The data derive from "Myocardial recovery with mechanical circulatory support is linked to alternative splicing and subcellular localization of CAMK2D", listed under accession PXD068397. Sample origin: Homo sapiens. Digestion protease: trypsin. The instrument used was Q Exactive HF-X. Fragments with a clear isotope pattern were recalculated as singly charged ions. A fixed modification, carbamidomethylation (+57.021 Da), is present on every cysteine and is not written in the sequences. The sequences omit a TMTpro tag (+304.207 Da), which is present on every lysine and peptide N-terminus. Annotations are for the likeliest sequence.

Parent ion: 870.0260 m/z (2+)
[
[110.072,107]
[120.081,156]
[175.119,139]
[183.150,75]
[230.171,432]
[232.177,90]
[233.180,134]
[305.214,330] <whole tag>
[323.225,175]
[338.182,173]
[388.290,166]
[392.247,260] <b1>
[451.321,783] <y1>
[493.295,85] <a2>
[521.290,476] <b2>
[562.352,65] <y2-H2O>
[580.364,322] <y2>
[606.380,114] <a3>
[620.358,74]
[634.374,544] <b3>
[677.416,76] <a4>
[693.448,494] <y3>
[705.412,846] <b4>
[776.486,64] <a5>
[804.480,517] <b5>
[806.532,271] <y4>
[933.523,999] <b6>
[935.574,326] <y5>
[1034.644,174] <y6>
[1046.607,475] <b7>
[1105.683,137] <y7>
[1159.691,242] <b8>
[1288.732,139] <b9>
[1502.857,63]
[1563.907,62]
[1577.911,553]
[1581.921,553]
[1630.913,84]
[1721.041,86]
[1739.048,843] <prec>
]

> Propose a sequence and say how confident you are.
SELAVEILEK
Confidence: 0.99